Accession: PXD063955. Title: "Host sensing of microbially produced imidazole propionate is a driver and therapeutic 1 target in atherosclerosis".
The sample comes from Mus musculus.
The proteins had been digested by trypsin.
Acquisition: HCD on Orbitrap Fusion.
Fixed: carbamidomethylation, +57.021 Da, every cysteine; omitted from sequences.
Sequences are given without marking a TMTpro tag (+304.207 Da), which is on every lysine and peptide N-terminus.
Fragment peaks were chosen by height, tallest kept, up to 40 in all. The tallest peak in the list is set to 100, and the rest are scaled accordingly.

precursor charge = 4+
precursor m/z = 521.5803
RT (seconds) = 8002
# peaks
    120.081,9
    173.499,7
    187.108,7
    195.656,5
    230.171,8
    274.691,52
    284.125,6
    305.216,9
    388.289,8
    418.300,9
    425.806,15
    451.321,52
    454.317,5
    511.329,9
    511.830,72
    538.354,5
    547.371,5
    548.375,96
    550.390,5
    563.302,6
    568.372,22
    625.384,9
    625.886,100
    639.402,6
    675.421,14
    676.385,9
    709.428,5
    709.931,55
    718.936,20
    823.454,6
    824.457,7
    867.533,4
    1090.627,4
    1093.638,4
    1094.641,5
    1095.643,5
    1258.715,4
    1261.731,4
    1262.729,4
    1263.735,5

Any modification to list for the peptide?
No, there is none to report.

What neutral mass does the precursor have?
2082.292 Da = 4 × (m/z − 1.00728).

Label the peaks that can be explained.
  451.32 y1+ +K
  548.38 y2+ +P
  274.69 y2++
  418.30 b1+ +I
  425.81 b2++ +K
  454.32 b3++ +G
  511.83 b4++ +D
  568.37 b5++ +I
  625.89 b6++ +D
  675.42 b7++ +V
  718.94 b8++ +S
  709.93 b8-H2O++
  187.11 int. VS
  305.22 cleaved tag

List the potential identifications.
1. IKGDIDVSVPK [firm]

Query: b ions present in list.
b1, b2, b3, b4, b5, b6, b7 and b8.

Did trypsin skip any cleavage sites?
Missed after K2; count 1.

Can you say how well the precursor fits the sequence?
Since the calculated m/z is 521.5790, the error works out to +2.4 ppm.

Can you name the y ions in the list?
y1 and y2.